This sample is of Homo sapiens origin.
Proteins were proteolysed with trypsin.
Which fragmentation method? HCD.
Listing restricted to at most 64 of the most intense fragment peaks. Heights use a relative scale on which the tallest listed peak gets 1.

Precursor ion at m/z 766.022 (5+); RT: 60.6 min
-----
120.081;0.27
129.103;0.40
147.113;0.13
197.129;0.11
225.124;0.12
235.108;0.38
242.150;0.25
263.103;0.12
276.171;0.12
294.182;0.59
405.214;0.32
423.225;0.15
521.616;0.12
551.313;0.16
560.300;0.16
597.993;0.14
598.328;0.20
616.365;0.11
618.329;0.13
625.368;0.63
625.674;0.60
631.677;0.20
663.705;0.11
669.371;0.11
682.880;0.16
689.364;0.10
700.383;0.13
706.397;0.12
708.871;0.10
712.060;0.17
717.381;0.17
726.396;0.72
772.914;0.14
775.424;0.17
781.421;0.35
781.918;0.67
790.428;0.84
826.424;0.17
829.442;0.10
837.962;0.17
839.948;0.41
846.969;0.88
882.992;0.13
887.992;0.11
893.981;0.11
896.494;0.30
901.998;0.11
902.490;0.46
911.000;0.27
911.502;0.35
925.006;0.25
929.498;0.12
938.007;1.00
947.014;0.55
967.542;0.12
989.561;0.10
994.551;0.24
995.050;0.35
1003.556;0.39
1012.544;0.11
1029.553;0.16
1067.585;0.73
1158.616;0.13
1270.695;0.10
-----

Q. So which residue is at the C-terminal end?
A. Residue: lysine (K).

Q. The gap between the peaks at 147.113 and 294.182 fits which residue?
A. The two peaks differ by 147.069; this matches phenylalanine (F), residue mass 147.068.

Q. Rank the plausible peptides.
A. DFQKVAHFIHRGIELTLQIQSDTGVRATLKEFK
Probability correct: 0.99

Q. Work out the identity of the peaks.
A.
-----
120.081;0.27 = imm F
129.103;0.40 = y1-H2O
147.113;0.13 = y1
197.129;0.11 = unassigned
225.124;0.12 = unassigned
235.108;0.38 = a2
242.150;0.25 = int(LQ)
263.103;0.12 = b2
276.171;0.12 = y2-H2O
294.182;0.59 = y2
405.214;0.32 = y3-H2O
423.225;0.15 = y3
521.616;0.12 = unassigned
551.313;0.16 = unassigned
560.300;0.16 = b14^3+
597.993;0.14 = b15^3+
598.328;0.20 = b15^3+ iso1
616.365;0.11 = y11-H2O^2+
618.329;0.13 = b5
625.368;0.63 = y11^2+
625.674;0.60 = unassigned
631.677;0.20 = b16^3+
663.705;0.11 = unassigned
669.371;0.11 = b17^3+
682.880;0.16 = y12^2+
689.364;0.10 = b6
700.383;0.13 = unassigned
706.397;0.12 = unassigned
708.871;0.10 = unassigned
712.060;0.17 = b18^3+
717.381;0.17 = unassigned
726.396;0.72 = y13^2+
772.914;0.14 = unassigned
775.424;0.17 = b13^2+
781.421;0.35 = y14-H2O^2+
781.918;0.67 = y14-NH3^2+
790.428;0.84 = y14^2+
826.424;0.17 = b7
829.442;0.10 = unassigned
837.962;0.17 = y15-H2O^2+
839.948;0.41 = b14^2+
846.969;0.88 = y15^2+
882.992;0.13 = unassigned
887.992;0.11 = unassigned
893.981;0.11 = unassigned
896.494;0.30 = b15^2+
901.998;0.11 = y16-H2O^2+
902.490;0.46 = y16-NH3^2+
911.000;0.27 = y16^2+
911.502;0.35 = y16^2+ iso1
925.006;0.25 = unassigned
929.498;0.12 = unassigned
938.007;1.00 = b16-H2O^2+
947.014;0.55 = b16^2+
967.542;0.12 = y17^2+
989.561;0.10 = unassigned
994.551;0.24 = b17-H2O^2+
995.050;0.35 = b17-NH3^2+
1003.556;0.39 = b17^2+
1012.544;0.11 = unassigned
1029.553;0.16 = unassigned
1067.585;0.73 = b18^2+
1158.616;0.13 = unassigned
1270.695;0.10 = unassigned
-----